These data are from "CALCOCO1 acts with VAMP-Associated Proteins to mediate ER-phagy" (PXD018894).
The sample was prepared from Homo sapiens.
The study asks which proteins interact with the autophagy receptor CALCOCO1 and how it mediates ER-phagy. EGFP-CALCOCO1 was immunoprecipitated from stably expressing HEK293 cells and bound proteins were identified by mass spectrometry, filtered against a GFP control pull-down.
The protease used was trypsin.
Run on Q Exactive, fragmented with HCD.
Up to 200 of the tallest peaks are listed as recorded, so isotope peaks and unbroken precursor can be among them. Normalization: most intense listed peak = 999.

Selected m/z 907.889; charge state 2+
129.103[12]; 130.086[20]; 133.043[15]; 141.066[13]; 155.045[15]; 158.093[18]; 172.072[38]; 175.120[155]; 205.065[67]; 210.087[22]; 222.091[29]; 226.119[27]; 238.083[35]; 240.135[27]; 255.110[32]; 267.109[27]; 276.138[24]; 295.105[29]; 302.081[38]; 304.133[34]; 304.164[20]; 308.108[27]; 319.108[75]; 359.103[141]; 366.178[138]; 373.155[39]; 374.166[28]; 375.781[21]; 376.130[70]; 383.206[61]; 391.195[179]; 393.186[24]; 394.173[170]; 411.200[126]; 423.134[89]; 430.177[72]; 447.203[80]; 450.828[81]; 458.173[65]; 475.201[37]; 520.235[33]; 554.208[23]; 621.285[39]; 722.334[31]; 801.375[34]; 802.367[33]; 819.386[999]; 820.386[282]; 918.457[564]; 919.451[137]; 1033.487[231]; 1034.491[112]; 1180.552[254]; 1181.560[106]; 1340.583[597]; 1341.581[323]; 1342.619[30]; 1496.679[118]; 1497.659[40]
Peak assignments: imm. C(cam) 133.043, b2-NH3 155.045, y1-NH3 158.093, b2 172.072, y1 175.120, internal M[+15.9949]G 205.065, b3-CH4SO 255.110, b3-NH3 302.081, internal M[+15.9949]GV 304.133, y2 304.164, internal C[+57.0215]F 308.108, b3 319.108, b4-NH3 359.103, y3-NH3 374.166, b4 376.130, y3 391.195, b5-CH4SO 411.200, internal C[+57.0215]FD 423.134, a5 447.203, b5-NH3 458.173, b5 475.201, y4 520.235, y5 621.285, y6 722.334, y7-H2O 801.375, y7-NH3 802.367, y7 819.386, y7 M+1 820.386, y8 918.457, y9 1033.487, y9 M+1 1034.491, y10 1180.552, y10 M+1 1181.560, y11 1340.583, y11 M+1 1341.581, y13 1496.679
Candidate: GNM[+15.9949]GVC[+57.0215]FDVPTTESER (prob. 0.99)
PTMs: oxidation on M3 and carbamidomethylation on C6; Chemical formula: C73H115N21O29S2; Intensity explained: 82%; From protein: ATP-dependent RNA helicase DDX50 (DDX50, Q9BQ39); Residues: 628-643; Species: Homo sapiens